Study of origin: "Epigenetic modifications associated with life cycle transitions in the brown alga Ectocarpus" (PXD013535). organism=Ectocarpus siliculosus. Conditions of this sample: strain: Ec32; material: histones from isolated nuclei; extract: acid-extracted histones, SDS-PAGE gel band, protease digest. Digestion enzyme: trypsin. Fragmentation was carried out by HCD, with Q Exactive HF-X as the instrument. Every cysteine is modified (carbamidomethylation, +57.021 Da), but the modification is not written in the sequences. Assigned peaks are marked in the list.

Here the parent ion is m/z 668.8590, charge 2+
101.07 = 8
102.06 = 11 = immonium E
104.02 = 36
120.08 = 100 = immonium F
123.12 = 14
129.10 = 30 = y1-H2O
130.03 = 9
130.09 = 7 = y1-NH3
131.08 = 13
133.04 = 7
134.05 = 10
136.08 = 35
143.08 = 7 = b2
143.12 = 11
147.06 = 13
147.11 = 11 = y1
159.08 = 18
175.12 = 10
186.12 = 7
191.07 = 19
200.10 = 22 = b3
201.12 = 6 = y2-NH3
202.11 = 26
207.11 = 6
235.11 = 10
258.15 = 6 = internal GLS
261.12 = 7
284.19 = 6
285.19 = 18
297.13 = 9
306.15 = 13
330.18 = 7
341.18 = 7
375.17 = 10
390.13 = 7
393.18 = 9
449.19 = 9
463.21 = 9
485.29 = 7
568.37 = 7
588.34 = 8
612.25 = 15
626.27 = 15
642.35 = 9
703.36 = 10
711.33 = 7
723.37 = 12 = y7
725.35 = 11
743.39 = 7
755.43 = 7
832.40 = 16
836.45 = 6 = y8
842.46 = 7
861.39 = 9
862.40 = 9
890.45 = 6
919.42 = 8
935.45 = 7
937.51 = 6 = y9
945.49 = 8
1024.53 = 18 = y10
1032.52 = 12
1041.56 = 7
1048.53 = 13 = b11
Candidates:
  AAGLSTISEAFAAK (99%)
Mods: none
Theoretical neutral mass: 1335.7034 Da
Precursor error: +0.0 ppm
Share of listed intensity explained: 31%
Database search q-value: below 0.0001
Residues the ladder does not order: S8-F11